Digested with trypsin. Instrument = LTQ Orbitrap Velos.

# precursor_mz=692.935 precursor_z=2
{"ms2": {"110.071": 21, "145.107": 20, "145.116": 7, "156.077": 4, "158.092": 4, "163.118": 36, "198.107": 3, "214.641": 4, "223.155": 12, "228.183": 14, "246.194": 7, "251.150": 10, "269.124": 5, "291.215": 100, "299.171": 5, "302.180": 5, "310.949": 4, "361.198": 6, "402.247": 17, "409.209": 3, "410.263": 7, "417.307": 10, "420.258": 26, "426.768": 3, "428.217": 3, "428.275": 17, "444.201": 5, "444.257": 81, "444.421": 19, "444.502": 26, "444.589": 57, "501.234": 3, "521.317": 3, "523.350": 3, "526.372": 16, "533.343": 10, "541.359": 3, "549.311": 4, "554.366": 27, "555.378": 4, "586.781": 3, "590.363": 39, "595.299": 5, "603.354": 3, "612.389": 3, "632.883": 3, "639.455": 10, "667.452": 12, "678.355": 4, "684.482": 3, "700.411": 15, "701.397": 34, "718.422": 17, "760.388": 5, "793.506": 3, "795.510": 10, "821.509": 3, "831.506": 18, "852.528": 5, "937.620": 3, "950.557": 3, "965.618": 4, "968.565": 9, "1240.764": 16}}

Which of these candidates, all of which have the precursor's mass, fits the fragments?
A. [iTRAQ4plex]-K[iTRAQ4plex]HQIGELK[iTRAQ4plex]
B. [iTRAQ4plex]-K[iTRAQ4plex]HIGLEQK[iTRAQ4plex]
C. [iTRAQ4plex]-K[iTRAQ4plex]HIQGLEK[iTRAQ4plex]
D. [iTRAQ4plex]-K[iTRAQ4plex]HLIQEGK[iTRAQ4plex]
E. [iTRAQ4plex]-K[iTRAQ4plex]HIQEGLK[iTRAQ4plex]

It's C: [iTRAQ4plex]-K[iTRAQ4plex]HIQGLEK[iTRAQ4plex]. b and y ions that find a matching peak: 10 for A, 7 for B, 14 for C, 7 for D and 9 for E.

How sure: 99%
Ion assignments:
* 291.215 = y1
* 420.258 = y2
* 533.343 = y3
* 590.363 = y4
* 718.422 = y5
* 831.506 = y6
* 968.565 = y7
* 417.307 = b1
* 554.366 = b2
* 667.452 = b3
* 795.510 = b4
* 852.528 = b5
* 426.768 = b5++
* 965.618 = b6
* 402.247 = y2-H2O
* 700.411 = y5-H2O
* 701.397 = y5-NH3
* 950.557 = y7-H2O
* 526.372 = a2
* 639.455 = a3
* 937.620 = a6
* 223.155 = HI-CO internal
* 251.150 = HI internal
* 299.171 = IQG internal
* 428.217 = QGLE internal
* 110.071 = H immonium
* 145.107 = whole tag
* 555.378 = b2 M+1